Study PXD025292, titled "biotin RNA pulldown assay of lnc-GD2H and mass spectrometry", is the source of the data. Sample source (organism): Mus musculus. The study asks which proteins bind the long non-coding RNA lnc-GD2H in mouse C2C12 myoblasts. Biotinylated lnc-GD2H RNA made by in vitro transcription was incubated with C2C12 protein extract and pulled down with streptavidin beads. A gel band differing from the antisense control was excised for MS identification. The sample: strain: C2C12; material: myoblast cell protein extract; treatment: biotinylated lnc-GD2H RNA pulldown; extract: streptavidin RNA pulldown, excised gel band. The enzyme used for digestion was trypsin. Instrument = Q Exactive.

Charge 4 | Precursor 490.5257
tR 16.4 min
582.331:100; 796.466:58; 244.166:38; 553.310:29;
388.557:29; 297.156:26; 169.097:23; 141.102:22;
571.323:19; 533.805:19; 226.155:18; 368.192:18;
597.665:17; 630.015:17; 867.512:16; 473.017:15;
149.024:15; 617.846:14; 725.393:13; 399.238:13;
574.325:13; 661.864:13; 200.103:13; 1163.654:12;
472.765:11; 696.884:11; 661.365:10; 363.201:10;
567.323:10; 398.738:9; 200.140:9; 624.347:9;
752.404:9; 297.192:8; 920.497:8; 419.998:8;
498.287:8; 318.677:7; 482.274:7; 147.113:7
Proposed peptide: APAKAQASAPAQAPKGAQAPK
Conf.: confident
Mods: none | Formula: C85H143N27O26 | Calculated monoisotopic mass: 1958.0698 Da | Precursor mass error: +2.0 ppm | Share of listed intensity explained: 92% | Cleavages seen: 13 of 20 | Protein's organism: Mus musculus | Residues the ladder does not order: A3-Q6, P14-K15, G16-A19
Annotation:
- 147.113: y1
- 244.166: y2
- 571.323: y6
- 796.466: y8
- 398.738: y8++
- 867.512: y9
- 498.287: y10++
- 533.805: y11++
- 1163.654: y12
- 582.331: y12++
- 388.557: y12+++
- 617.846: y13++
- 661.365: y14++
- 696.884: y15++
- 597.665: y19+++
- 630.015: y20+++
- 472.765: y20++++
- 169.097: b2
- 567.323: b6
- 725.393: b8
- 363.201: b8++
- 226.155: y2-H2O
- 297.192: y3-H2O
- 752.404: y16-NH3++
- 141.102: a2
- 200.103: int(AQ)
- 200.140: int(AK)
- 297.156: int(PAQ)
- 368.192: int(APAQ)
- 399.238: int(AKAQ)
- 482.274: int(PKGAQ)
- 553.310: int(PKGAQA)
- 473.017: y20++++ iso1
- 661.864: y14++ iso1